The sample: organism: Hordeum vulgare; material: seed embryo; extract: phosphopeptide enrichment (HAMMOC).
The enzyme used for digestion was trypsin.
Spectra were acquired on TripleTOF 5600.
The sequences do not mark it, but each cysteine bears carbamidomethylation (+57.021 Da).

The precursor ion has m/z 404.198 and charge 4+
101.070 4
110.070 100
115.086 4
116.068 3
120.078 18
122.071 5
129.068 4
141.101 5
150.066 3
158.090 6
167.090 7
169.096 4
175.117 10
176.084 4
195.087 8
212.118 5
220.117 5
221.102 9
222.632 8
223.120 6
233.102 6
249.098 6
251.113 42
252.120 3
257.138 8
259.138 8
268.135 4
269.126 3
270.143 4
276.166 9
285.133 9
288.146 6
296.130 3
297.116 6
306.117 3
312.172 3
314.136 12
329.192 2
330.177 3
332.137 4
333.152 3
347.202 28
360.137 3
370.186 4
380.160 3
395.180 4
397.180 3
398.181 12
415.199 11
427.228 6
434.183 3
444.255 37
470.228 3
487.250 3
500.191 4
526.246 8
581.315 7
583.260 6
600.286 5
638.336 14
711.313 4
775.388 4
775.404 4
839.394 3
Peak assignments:
ion	m/z
y1	175.117
y2	276.166
y3	347.202
y4	444.255
y4(2+)	222.632
y5	581.315
y6	638.336
y7	775.388
y7(3+)	259.138
b2	251.113
b3	398.181
b4	526.246
b5	583.260
b6	711.313
y1-17	158.090
y3-18	329.192
y3-17	330.177
y4-17	427.228
y11-17(2+)	600.286
b2-18	233.102
a2	223.120
a3	370.186
internal PA-28	141.101
internal HG-28	167.090
internal PA	169.096
internal HG	195.087
internal HF-28	257.138
internal PAT	270.143
internal HF	285.133
internal FQG	333.152
Q immonium	101.070
H immonium	110.070
F immonium	120.078
Proposed peptide: [Acetyl]-AHFQGQQHGHPATR
Match probability: 0.99
Could also be: none
Elemental formula: C69H100N26O20
Explained intensity: 75%
Bonds covered: 12 of 13
Neutral mass: 1612.763 Da
Residues whose order the peaks leave open: A1-H2